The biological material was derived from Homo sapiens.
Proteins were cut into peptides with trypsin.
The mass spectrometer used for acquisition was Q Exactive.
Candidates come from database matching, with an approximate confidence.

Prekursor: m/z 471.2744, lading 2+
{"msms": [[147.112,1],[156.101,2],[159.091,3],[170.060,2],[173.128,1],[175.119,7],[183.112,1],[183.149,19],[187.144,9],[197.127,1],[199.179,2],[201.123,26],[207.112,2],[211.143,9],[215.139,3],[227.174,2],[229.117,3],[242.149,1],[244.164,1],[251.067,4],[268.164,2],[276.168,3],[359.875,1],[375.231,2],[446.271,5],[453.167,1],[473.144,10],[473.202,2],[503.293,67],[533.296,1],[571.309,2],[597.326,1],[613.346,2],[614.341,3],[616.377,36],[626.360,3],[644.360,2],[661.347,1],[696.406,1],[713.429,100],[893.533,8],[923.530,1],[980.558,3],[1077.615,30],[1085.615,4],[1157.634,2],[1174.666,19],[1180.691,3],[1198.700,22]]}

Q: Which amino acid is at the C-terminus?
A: Arginine [R].

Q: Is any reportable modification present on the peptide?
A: No modifications to list.

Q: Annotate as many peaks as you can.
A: 175.119 [y1], 183.149 [int(IP-CO)], 201.123 [a2], 211.143 [int(IP)], 229.117 [b2], 242.149 [int(LGA)], 268.164 [int(PLG)], 375.231 [y3], 446.271 [y4], 503.293 [y5], 616.377 [y6], 696.406 [y7-NH3], 713.429 [y7]

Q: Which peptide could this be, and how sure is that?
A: DIPLGATVR (confidence 99%)

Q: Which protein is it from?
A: Protein PALS1 (PALS1, Q8N3R9), residues 264 to 272.

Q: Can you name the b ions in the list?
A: b2.

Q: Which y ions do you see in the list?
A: y1, y3, y4, y5, y6 and y7.

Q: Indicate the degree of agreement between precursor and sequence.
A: Calc. m/z 471.2744, error +0.1 ppm.